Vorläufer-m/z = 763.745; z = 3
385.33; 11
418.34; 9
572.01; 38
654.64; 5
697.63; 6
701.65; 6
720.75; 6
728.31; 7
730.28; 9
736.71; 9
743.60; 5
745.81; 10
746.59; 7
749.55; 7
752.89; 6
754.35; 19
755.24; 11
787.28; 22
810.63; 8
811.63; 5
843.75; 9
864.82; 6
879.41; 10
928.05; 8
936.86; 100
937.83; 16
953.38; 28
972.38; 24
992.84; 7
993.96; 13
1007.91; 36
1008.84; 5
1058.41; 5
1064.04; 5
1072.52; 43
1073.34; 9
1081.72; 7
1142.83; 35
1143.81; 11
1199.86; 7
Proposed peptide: RLDYLVSSRPTAVNLADAAEK (high)
PTMs: none
Intensity explained: 53%
Bond coverage: 10 of 20
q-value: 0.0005
Residues whose order the peaks leave open: R1-D3, Y4-R9, P10-V13
Peaks accounted for: 385.33 b3, 418.34 y4, 730.28 b13++, 743.60 b6-NH3, 787.28 b14++, 843.75 b15++, 879.41 b16++, 936.86 b17++, 953.38 y18++, 972.38 b18++, 1007.91 b19++, 1072.52 b20++, 1199.86 y12

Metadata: Organism of origin: Selaginella moellendorffii. Experimental condition: run type: fraction series; material: green tissue; extract: native protein extract, size exclusion chromatography; fraction: SEC fraction 23. The peptides come from proteins digested with trypsin. Instrument for these spectra: Orbitrap Fusion Lumos. MS2 resolution: low (0.5 m/z tolerance).